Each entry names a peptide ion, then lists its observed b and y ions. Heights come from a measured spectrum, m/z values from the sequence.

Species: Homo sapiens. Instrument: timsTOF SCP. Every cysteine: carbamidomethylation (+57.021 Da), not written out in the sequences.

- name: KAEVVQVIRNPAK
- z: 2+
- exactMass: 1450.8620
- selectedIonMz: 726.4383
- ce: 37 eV
mz;norm. int.;label
315.203;0.48;y3
329.182;0.50;b3
428.250;1.00;b4
429.246;0.56;y4
527.319;0.59;b5
585.347;0.48;y5
655.377;0.48;b6
698.431;0.43;y6
754.446;0.57;b7
797.499;0.48;y7
925.558;0.31;y8
1024.626;0.27;y9
1123.695;0.54;y10
1323.774;0.45;y12

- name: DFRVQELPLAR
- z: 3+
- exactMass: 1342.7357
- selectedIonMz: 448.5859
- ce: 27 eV
mz;norm. int.;label
359.240;0.84;y3
388.190;0.07;b6++
419.204;0.74;b3
456.293;0.77;y4
518.272;0.61;b4
541.327;1.00;y9++
646.331;0.47;b5
698.420;0.69;y6
775.373;0.72;b6
888.457;0.41;b7

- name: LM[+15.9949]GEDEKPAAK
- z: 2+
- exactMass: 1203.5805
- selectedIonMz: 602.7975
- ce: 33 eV
mz;norm. int.;label
261.127;0.64;b2
289.187;0.40;y3
318.148;0.53;b3
386.240;0.98;y4
447.191;0.57;b4
514.335;0.71;y5
562.218;0.57;b5
643.377;0.91;y6
691.260;0.42;b6
758.404;0.73;y7
819.355;0.27;b7
887.447;0.40;y8
944.468;1.00;y9
1058.482;0.67;b10
1091.504;0.43;y10

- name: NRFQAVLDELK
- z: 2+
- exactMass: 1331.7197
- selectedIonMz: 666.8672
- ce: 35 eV
mz;norm. int.;label
260.197;0.74;y2
271.151;0.51;b2
389.239;0.52;y3
418.220;0.74;b3
504.266;0.64;y4
546.278;0.14;b4
617.315;1.00;b5
716.384;0.58;b6
716.419;0.51;y6
787.456;0.32;y7
829.468;0.55;b7
944.495;0.41;b8
1073.537;0.28;b9
1186.621;0.45;b10

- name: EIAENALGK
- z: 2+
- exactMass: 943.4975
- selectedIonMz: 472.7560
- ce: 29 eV
mz;norm. int.;label
314.171;0.30;b3
317.218;0.54;y3
388.255;0.56;y4
502.298;1.00;y5
631.341;0.28;y6
702.378;0.95;y7
815.462;0.37;y8

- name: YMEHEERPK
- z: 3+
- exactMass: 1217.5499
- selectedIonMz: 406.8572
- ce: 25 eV
mz;norm. int.;label
398.209;1.00;y6++
400.267;0.34;y3
424.154;0.04;b3
462.730;0.43;y7++
528.251;0.34;y8++
529.309;0.53;y4
658.352;0.47;y5
795.411;0.17;y6
819.298;0.19;b6
924.453;0.36;y7

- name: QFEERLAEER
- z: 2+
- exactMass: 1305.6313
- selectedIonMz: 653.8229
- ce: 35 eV
mz;norm. int.;label
304.162;0.71;y2
405.177;0.69;b3
433.204;0.59;y3
504.241;1.00;y4
617.325;0.55;y5
690.321;0.73;b5
1003.484;0.59;b8
1132.527;0.53;b9

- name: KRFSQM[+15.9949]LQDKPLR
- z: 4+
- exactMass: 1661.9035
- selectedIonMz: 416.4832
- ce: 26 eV
mz;norm. int.;label
385.256;1.00;y3
397.703;0.44;b6++
454.245;0.90;b7++
513.351;0.79;y4
518.274;0.94;b8++
519.304;0.47;b4
628.378;0.41;y5
756.436;0.32;y6

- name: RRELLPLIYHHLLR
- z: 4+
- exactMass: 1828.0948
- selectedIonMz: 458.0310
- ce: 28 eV
mz;norm. int.;label
269.677;0.33;y4++
288.203;0.02;y2
313.210;0.29;b2
334.714;0.41;b5++
383.240;0.34;b6++
401.287;0.30;y3
419.738;0.28;y6++
439.782;1.00;b7++
442.252;0.11;b3
476.280;0.17;y7++
496.324;0.21;b8++
532.822;0.25;y8++
538.346;0.51;y4
555.336;0.12;b4
577.856;0.25;b9++
581.348;0.19;y9++
646.385;0.21;b10++
668.420;0.15;b5
675.405;0.20;y5
765.473;0.09;b6
838.468;0.13;y6
878.557;0.14;b7
951.552;0.24;y7
991.641;0.17;b8
1064.636;0.09;y8
1154.704;0.05;b9

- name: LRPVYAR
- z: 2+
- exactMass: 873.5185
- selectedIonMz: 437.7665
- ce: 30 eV
mz;norm. int.;label
246.156;0.21;y2
270.192;0.24;b2
409.219;0.22;y3
466.314;0.25;b4
508.288;0.17;y4
605.341;1.00;y5
629.377;0.16;b5
700.414;0.14;b6

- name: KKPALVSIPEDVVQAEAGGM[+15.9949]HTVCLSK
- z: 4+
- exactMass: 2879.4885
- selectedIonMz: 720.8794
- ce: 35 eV
mz;norm. int.;label
422.721;0.67;y7++
553.260;0.77;y10++
588.779;0.74;y11++
688.818;0.61;y13++
724.472;0.41;b7
752.848;0.64;y14++
802.382;1.00;y15++
837.556;0.34;b8
945.520;0.48;b19++
1022.477;0.35;y19++

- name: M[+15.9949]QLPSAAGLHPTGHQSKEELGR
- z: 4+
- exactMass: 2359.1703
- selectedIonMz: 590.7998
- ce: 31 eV
mz;norm. int.;label
276.101;0.33;b2
389.185;0.51;b3
473.751;1.00;y8++
474.267;0.26;y4
603.310;0.33;y5
621.315;0.47;y11++
644.307;0.45;b6
669.842;0.66;y12++
731.405;0.13;y6
738.371;0.29;y13++
794.913;0.59;y14++
818.437;0.37;y7
823.424;0.24;y15++
858.942;0.44;y16++
885.450;0.40;b9
894.461;0.49;y17++
937.977;0.78;y18++
946.495;0.36;y8
986.503;0.64;y19++
1338.676;0.36;y12